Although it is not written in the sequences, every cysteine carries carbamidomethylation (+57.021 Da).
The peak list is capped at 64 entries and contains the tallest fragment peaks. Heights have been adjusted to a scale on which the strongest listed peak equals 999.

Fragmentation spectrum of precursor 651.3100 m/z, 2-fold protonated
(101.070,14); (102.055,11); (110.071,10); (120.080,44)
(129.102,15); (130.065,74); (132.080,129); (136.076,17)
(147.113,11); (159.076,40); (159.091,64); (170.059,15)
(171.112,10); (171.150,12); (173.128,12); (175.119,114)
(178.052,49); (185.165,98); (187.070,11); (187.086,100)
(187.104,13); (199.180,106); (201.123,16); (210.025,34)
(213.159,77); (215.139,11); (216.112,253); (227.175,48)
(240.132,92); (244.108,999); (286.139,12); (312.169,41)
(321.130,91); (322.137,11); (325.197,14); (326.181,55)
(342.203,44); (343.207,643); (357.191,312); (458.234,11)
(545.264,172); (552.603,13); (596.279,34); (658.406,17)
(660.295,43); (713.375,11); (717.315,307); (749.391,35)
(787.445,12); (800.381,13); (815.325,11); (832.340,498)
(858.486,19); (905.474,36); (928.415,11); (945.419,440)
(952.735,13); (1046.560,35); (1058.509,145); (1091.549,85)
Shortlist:
- GWLLDGDSDPAR	0.99
PTMs: none
Molecular formula: C56H84N16O20
Calculated mass: 1300.6048 Da
Precursor mass error: +0.5 ppm
Matched intensity: 75%
Protein: Uncharacterized protein (RAM_16120, A0A9R0NW22)
Taxon: Amycolatopsis mediterranei
Peaks accounted for:
mz,ion
159.091,Imm-W
175.119,y1
199.180,internal-LL-CO
216.112,a2
227.175,internal-LL
244.108,b2
286.139,internal-LDG
322.137,y6-NH3++
325.197,y3-H2O
326.181,y3-NH3
342.203,internal-LLD
343.207,y3
357.191,b3
458.234,y4
545.264,y5
660.295,y6
717.315,y7
832.340,y8
945.419,y9
1058.509,y10

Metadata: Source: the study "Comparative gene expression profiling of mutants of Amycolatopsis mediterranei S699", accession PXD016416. The sample was obtained from Amycolatopsis mediterranei S699. Recorded for this sample: material: cells. Enzyme: trypsin. The measurements were made on Q Exactive.